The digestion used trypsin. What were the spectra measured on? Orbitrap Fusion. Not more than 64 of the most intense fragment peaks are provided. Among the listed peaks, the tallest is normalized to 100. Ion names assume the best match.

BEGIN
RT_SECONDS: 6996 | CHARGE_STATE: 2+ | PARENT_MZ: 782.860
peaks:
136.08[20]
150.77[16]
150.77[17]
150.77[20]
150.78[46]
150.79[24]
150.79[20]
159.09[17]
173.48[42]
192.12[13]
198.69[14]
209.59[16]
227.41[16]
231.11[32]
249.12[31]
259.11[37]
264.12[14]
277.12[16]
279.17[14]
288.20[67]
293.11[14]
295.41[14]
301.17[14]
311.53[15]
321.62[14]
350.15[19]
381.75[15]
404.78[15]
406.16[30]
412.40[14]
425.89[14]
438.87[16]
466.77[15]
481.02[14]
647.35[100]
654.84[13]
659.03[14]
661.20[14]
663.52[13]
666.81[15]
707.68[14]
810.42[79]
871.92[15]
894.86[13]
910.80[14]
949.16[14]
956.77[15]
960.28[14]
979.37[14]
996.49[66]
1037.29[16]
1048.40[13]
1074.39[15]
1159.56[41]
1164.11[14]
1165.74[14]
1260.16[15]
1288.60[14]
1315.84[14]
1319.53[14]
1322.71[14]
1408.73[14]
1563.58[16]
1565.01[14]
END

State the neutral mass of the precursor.
1563.705 Da, which is the difference m/z − 1.00728 multiplied by 2.

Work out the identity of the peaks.
136.08 is imm(Y), 159.09 is imm(W), 249.12 is a2+, 259.11 is b2-H2O+, 277.12 is b2+, 288.20 is y2+, 406.16 is b3+, 647.35 is y5+, 810.42 is y6+, 996.49 is y7+, 1159.56 is y8+, 1288.60 is y9+

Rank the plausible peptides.
EFEYWYPFDLR
Assignment confidence: firm, 99%

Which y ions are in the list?
y2, y5, y6, y7, y8 and y9.

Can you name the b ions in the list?
b2 and b3.